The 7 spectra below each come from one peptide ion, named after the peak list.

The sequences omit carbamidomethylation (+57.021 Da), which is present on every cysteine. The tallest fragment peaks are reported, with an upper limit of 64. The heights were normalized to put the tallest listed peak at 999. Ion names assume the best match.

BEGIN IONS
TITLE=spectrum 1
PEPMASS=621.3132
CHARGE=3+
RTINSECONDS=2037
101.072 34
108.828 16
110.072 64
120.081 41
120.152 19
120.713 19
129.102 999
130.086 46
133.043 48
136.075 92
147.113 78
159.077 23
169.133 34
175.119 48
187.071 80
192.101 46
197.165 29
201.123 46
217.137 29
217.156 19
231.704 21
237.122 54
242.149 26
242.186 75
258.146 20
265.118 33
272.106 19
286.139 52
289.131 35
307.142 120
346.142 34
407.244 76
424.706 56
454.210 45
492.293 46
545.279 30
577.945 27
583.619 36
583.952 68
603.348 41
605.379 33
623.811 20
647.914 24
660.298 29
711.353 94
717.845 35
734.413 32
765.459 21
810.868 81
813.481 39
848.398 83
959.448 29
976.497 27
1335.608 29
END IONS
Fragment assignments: y1+ = 147.113; y2+ = 307.142; y3+ = 454.210; y6+ = 711.353; y7+ = 848.398; y7++ = 424.706; y9++ = 545.279; y11+ = 1335.608; y12++ = 717.845; y14++ = 810.868; y15+++ = 583.619; b2+ = 242.186; y1-H2O+ = 129.102; y1-NH3+ = 130.086; y2-H2O+ = 289.131; y8-NH3+ = 959.448; GSL internal = 258.146; GEV internal = 286.139; VMD internal = 346.142; Q immonium = 101.072; H immonium = 110.072; F immonium = 120.081; C(cam) immonium = 133.043; y15+++ isotope = 583.952
Likeliest peptide: LKGEVMDLQHGSLFCK
Probability correct: 0.99
Explained intensity: 68%

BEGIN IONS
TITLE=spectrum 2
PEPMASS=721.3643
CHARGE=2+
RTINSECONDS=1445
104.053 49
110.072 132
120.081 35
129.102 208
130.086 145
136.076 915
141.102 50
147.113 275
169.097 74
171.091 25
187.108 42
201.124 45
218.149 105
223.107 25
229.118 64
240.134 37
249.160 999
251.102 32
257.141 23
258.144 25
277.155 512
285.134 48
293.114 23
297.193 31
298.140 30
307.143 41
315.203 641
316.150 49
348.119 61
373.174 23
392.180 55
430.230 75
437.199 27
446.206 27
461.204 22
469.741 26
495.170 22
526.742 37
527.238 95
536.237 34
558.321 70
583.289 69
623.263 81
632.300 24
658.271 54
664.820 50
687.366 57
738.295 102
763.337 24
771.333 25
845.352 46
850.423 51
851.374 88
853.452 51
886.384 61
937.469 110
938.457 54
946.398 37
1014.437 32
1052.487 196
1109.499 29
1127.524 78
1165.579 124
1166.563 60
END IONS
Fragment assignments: y1+ = 147.113; y2+ = 218.149; y3+ = 315.203; y4+ = 430.230; y5+ = 558.321; y6+ = 687.366; y7+ = 850.423; y8+ = 937.469; y9+ = 1052.487; y9++ = 526.742; y10+ = 1165.579; y10++ = 583.289; y11++ = 664.820; b2+ = 277.155; b9+ = 1127.524; y1-H2O+ = 129.102; y1-NH3+ = 130.086; y2-NH3+ = 201.124; y3-H2O+ = 297.193; a2+ = 249.160; PA-CO internal = 141.102; PA internal = 169.097; SY-CO internal = 223.107; ID internal = 229.118; EK-H2O internal = 240.134; SY internal = 251.102; EK internal = 258.144; YE internal = 293.114; IDS-H2O internal = 298.140; IDS internal = 316.150; EKD internal = 373.174; YID internal = 392.180; DSYE internal = 495.170; YEKD internal = 536.237; Y immonium = 136.076
Likeliest peptide: LYIDSYEKDPAK
Probability correct: 0.99
Explained intensity: 79%

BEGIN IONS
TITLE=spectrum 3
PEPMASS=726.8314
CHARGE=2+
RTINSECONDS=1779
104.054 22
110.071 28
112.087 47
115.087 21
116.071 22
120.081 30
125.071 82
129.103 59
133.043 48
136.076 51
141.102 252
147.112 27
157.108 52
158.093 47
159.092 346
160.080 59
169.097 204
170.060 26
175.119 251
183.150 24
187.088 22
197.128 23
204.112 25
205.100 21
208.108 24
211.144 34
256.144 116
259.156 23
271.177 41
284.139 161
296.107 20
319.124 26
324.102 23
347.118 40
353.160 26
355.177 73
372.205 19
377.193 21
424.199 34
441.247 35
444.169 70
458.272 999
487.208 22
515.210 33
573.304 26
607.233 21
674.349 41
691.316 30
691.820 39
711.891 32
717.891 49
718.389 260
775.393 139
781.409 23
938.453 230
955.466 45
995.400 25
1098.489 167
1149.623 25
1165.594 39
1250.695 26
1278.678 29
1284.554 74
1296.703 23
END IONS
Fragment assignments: y1+ = 175.119; y4+ = 458.272; y5+ = 573.304; y6+ = 674.349; y7+ = 775.393; y8+ = 938.453; y9+ = 1098.489; y10+ = 1284.554; y11++ = 691.316; b2+ = 169.097; b3+ = 355.177; b4+ = 515.210; b8+ = 995.400; y1-H2O+ = 157.108; y1-NH3+ = 158.093; y4-NH3+ = 441.247; a2+ = 141.102; PW-CO internal = 256.144; PW internal = 284.139; CY-CO internal = 296.107; WC-CO internal = 319.124; CY internal = 324.102; WC internal = 347.118; PWC internal = 444.169; PWCY internal = 607.233; R-NH3 immonium = 112.087; C(cam) immonium = 133.043; Y immonium = 136.076; W immonium = 159.092; y11++ isotope = 691.820
Likeliest peptide: APWCYTTDPSVR
Probability correct: 0.99
Explained intensity: 74%

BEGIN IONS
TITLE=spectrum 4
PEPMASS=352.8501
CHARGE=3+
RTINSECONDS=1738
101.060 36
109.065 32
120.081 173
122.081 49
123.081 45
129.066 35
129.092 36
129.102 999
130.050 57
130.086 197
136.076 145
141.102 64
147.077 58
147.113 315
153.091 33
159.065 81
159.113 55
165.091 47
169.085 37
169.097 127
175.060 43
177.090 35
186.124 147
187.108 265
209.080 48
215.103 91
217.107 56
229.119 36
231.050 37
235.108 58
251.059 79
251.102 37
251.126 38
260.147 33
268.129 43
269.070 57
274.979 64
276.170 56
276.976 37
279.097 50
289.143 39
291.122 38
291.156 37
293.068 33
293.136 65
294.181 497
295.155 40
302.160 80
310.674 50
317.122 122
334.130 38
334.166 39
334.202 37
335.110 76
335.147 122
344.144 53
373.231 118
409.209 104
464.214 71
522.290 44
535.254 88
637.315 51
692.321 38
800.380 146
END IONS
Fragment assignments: y1+ = 147.113; y2+ = 294.181; y3+ = 409.209; y4+ = 522.290; y5+ = 637.315; y6+ = 800.380; b2+ = 129.066; b5+ = 535.254; b5++ = 268.129; y1-H2O+ = 129.102; y1-NH3+ = 130.086; y2-H2O+ = 276.170; b3-H2O++ = 120.081; DLD internal = 344.144; GKYD internal = 464.214; Y immonium = 136.076
Likeliest peptide: AGKYDLDFK
Probability correct: 0.99
Explained intensity: 51%

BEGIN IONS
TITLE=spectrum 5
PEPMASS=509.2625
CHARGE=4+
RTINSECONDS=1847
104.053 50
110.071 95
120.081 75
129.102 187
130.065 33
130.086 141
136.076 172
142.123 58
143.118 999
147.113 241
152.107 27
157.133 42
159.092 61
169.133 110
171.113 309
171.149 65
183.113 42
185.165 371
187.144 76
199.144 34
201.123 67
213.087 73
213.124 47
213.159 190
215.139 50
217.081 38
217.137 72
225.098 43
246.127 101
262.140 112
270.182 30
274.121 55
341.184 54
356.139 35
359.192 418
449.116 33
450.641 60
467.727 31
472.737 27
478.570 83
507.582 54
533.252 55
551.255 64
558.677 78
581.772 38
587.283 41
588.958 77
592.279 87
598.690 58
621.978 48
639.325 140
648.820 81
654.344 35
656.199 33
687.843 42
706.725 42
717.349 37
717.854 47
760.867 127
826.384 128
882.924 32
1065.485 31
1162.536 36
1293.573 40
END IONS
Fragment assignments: y1+ = 147.113; y2+ = 262.140; y3+ = 359.192; y5+ = 587.283; y11++ = 592.279; y12++ = 648.820; y13++ = 717.349; y13+++ = 478.570; y14++ = 760.867; y14+++ = 507.582; y15++ = 826.384; y15+++ = 551.255; y16++ = 882.924; y16+++ = 588.958; y17+++ = 621.978; b2+ = 171.113; b3+ = 270.182; y1-H2O+ = 129.102; y1-NH3+ = 130.086; y3-H2O+ = 341.184; a2+ = 143.118; VV-CO internal = 171.149; VL-CO internal = 185.165; VV internal = 199.144; PD internal = 213.087; VL internal = 213.159; SH internal = 225.098; MSH internal = 356.139; M immonium = 104.053; H immonium = 110.071; y13++ isotope = 717.854
Likeliest peptide: AVVLMSHLGRPDGNPMPDK
Probability correct: 0.99
Explained intensity: 70%

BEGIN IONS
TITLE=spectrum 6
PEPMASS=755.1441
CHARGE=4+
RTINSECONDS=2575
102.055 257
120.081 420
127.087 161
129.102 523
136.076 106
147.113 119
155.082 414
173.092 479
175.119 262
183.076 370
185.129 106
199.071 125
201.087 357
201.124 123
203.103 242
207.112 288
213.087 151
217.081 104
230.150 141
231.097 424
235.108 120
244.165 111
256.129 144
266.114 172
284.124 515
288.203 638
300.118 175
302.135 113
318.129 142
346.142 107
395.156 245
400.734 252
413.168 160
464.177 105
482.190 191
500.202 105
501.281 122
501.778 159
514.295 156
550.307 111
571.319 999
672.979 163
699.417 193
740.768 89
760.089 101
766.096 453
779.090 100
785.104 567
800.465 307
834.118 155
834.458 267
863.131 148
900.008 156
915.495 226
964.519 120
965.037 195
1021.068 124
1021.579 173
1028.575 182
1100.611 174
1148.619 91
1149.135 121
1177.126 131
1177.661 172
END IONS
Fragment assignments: y1+ = 175.119; y2+ = 288.203; y4+ = 514.295; y5+ = 571.319; y6+ = 699.417; y7+ = 800.465; y7++ = 400.734; y8+ = 915.495; y9+ = 1028.575; y10++ = 550.307; y16++ = 900.008; y17++ = 964.519; y18++ = 1021.068; y21++ = 1148.619; y21+++ = 766.096; y22++ = 1177.126; y22+++ = 785.104; y23+++ = 834.118; y24+++ = 863.131; b2+ = 201.087; b3+ = 302.135; b2-H2O+ = 183.076; b3-H2O+ = 284.124; b4-H2O+ = 413.168; b5-H2O+ = 500.202; a1+ = 102.055; a2+ = 173.092; GP-CO internal = 127.087; GP internal = 155.082; AI internal = 185.129; ES-H2O internal = 199.071; TE-CO internal = 203.103; SF-CO internal = 207.112; TE-H2O internal = 213.087; ES internal = 217.081; TK internal = 230.150; TE internal = 231.097; SF internal = 235.108; PGT internal = 256.129; TES-H2O internal = 300.118; TES internal = 318.129; F immonium = 120.081; Y immonium = 136.076; y23+++ isotope = 834.458
Likeliest peptide: EATESFGPGTIEYRPVAIALDTKGPEIR
Probability correct: 0.99
Explained intensity: 77% | Protein match: Pyruvate kinase (pk, B5DGU1)

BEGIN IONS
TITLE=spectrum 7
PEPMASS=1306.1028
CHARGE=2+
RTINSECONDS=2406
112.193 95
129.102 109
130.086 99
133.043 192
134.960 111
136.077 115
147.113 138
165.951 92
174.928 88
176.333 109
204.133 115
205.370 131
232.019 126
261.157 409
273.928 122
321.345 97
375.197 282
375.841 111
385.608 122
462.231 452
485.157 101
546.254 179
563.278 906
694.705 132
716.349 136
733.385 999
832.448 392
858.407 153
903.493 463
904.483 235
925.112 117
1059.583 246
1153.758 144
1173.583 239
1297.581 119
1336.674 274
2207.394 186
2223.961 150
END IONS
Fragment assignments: y1+ = 147.113; y2+ = 204.133; y3+ = 261.157; y4+ = 375.197; y5+ = 462.231; y6+ = 563.278; y8+ = 733.385; y9+ = 832.448; y10+ = 903.493; y12+ = 1059.583; y14+ = 1336.674; y1-H2O+ = 129.102; y1-NH3+ = 130.086; y6-NH3+ = 546.254; y8-NH3+ = 716.349; prec-NH3++ = 1297.581; C(cam) immonium = 133.043; Y immonium = 136.077
Likeliest peptide: SDTCDGDSGGPLLYNGVAVGITSNGGK
Probability correct: 0.90
Explained intensity: 68% | Protein match: trypsin (LOC101448046, M4V2E4)

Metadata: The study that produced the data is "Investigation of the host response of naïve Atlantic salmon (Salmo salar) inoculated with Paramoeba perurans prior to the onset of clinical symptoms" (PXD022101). This one is from Salmo salar. The protease used was trypsin. MS/MS on Q Exactive, fragmentation by HCD.